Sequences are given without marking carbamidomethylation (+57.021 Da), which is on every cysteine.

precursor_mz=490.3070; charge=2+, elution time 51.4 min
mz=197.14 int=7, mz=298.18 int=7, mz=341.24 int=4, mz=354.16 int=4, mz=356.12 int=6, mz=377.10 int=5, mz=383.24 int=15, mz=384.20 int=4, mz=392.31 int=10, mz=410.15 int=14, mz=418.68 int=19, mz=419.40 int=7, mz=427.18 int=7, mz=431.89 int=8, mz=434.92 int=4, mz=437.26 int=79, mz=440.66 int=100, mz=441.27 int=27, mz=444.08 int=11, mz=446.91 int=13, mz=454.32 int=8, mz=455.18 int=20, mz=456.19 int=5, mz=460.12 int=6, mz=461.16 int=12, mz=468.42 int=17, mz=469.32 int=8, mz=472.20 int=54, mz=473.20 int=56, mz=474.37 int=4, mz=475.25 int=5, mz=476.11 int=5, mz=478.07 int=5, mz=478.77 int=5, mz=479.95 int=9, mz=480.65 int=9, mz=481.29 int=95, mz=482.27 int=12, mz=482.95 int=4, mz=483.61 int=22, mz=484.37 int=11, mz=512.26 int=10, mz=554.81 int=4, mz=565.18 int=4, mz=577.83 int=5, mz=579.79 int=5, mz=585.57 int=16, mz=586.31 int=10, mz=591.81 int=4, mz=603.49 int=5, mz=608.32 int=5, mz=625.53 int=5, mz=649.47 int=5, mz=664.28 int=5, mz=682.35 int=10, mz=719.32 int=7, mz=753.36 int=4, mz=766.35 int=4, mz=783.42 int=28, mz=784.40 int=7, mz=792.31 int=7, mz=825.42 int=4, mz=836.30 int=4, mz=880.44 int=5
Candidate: VPTGLPFIK[+8.0142]
ID confidence: 0.99
Lower-ranked matches: none found
Molecular formula: C42[13C]6H78N8[15N]2O11
Share of listed intensity explained: 36%
Bonds covered: 6 of 8
Species: Homo sapiens
Precursor neutral mass: 978.599 Da
Matched peaks:
197.14  b2
298.18  b3
392.31  y7²⁺
431.89  y8-H2O²⁺
440.66  y8²⁺
468.42  b5
481.29  precursor-H2O²⁺
512.26  y4
565.18  b6
608.32  y5-NH3
682.35  y6
766.35  y7-NH3
783.42  y7
784.40  y7 isotope
825.42  b8
880.44  y8

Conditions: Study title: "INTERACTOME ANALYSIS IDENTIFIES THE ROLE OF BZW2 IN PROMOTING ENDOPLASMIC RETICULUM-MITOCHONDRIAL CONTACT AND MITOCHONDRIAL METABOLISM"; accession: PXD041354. Taxon: Homo sapiens. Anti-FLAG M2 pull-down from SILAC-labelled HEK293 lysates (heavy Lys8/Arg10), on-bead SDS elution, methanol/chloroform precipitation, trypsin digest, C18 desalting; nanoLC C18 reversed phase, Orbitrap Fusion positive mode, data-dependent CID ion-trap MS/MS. Experimental condition: strain: HEK293; material: cells; genotype: stable BZW2 expression; extract: anti-FLAG immunoprecipitation. Proteins were subjected to digestion with trypsin. Which instrument and fragmentation? Orbitrap Fusion and CID. Low-resolution MS/MS; allow 0.5 m/z on fragment masses.